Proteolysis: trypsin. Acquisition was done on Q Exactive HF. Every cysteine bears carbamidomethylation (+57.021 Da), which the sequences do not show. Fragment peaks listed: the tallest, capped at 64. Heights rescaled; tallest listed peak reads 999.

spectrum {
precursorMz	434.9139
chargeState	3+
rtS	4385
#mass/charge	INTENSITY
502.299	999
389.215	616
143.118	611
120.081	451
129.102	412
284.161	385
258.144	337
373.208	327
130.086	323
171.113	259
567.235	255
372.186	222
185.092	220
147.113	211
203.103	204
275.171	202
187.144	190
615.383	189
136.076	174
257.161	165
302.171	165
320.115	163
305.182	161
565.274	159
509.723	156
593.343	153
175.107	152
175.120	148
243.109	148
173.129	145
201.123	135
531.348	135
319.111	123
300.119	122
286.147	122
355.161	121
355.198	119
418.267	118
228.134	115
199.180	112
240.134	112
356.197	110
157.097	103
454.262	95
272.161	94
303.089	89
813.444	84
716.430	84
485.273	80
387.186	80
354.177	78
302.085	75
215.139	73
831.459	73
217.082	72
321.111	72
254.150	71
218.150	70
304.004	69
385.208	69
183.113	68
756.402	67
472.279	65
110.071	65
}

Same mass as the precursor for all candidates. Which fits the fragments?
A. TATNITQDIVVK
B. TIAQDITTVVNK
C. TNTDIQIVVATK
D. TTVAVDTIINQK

Candidate D: TTVAVDTIINQK. The counts of b and y ions that match are 2 for A, 2 for B, 2 for C and 11 for D.

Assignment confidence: firm
Assigned peaks: 129.102 -> y(1)-H2O, 130.086 -> y(1)-NH3, 143.118 -> int(VA-CO), 147.113 -> y(1), 171.113 -> int(VA), 173.129 -> int(TV-CO), 175.107 -> a(2), 183.113 -> int(TV-H2O), 185.092 -> b(2)-H2O, 187.144 -> int(TI-CO), 201.123 -> int(TV), 203.103 -> b(2), 215.139 -> int(TI), 217.082 -> int(DT), 228.134 -> int(IN), 243.109 -> int(NQ), 254.150 -> int(TVA-H2O), 257.161 -> y(2)-H2O, 258.144 -> y(2)-NH3, 272.161 -> int(TVA), 275.171 -> y(2), 284.161 -> b(3)-H2O, 302.171 -> b(3), 355.198 -> b(4)-H2O, 372.186 -> y(3)-NH3, 373.208 -> b(4), 385.208 -> int(VAVD), 387.186 -> int(AVDT), 389.215 -> y(3), 454.262 -> b(5)-H2O, 472.279 -> b(5), 485.273 -> y(4)-NH3, 502.299 -> y(4), 615.383 -> y(5), 716.430 -> y(6), 813.444 -> y(7)-H2O, 831.459 -> y(7)